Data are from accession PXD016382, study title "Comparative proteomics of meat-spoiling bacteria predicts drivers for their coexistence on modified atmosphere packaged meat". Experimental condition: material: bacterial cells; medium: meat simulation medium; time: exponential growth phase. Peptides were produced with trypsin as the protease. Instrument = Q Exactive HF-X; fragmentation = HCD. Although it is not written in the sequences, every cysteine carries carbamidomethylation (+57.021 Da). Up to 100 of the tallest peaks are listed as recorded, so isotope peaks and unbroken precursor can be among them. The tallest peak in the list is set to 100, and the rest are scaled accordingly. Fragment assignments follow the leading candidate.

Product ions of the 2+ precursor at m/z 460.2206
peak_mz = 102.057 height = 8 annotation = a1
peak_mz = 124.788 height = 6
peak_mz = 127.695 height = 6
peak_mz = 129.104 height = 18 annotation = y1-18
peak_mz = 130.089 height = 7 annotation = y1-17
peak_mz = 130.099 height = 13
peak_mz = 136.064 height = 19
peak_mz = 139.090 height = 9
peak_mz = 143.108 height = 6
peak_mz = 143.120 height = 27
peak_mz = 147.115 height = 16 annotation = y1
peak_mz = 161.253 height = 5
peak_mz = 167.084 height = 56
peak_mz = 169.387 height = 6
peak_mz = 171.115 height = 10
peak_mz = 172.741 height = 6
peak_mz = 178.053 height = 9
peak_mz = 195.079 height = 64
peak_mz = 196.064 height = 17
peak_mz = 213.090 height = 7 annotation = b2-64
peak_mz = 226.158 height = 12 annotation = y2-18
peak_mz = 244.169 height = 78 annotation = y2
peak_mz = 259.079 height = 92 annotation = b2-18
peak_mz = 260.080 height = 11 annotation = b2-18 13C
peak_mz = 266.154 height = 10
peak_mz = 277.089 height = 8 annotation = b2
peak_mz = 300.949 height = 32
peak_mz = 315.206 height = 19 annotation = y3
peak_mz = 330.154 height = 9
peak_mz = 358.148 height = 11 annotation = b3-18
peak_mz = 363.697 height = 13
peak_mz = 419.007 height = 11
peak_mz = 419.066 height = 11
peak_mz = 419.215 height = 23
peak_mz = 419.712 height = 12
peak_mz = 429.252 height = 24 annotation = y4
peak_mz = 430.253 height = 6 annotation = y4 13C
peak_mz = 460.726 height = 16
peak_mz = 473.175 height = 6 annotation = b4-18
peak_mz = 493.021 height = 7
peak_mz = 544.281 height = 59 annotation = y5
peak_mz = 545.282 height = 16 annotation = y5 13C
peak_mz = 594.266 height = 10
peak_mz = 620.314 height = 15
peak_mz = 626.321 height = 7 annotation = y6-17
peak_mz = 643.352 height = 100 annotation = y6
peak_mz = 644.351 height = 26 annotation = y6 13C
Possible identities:
#1 EM[+15.9949]VDNAPK, 99%
Theoretical neutral mass: 918.4117 Da
Precursor mass error: +16.3 ppm
Share of listed intensity explained: 55%
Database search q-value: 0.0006
Protein match: Large ribosomal subunit protein bL12 (rplL, A0A1D2L462)
Protein's organism: Brochothrix thermosphacta
Neutral mass: 918.427 Da
Stretches of unproven order: E1-M2